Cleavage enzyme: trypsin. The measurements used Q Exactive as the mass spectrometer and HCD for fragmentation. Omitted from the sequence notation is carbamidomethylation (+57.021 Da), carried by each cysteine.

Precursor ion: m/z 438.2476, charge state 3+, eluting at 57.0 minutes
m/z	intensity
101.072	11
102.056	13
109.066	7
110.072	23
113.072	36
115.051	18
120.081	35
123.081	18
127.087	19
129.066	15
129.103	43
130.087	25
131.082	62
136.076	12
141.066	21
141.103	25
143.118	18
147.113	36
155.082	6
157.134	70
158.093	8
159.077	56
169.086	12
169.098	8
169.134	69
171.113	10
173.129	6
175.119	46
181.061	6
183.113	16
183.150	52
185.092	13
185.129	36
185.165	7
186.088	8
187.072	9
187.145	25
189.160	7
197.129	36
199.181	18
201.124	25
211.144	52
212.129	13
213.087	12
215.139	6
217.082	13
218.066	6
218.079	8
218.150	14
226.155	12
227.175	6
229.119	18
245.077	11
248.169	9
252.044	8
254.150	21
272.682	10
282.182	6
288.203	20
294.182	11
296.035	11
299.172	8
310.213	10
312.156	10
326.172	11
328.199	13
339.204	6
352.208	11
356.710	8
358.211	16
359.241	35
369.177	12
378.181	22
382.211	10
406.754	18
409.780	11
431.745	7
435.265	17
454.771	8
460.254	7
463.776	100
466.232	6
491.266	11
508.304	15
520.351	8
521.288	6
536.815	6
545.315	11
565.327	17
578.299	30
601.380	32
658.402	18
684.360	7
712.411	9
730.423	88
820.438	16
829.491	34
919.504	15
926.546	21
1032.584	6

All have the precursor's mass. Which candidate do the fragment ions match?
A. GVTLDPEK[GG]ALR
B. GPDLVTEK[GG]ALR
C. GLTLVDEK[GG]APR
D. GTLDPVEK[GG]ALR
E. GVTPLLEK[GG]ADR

D

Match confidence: high
Peak assignments: 102.056 = imm E, 131.082 = a2, 141.066 = b2-H2O, 158.093 = y1-NH3, 159.077 = b2, 175.119 = y1, 254.150 = b3-H2O, 288.203 = y2, 312.156 = internal DPV, 326.172 = internal LDP, 356.710 = y5-H2O++, 359.241 = y3, 369.177 = b4-H2O, 454.771 = y7-H2O++, 463.776 = y7++, 466.232 = b5-H2O, 521.288 = y8++, 601.380 = y4, 712.411 = y5-H2O, 730.423 = y5, 829.491 = y6, 926.546 = y7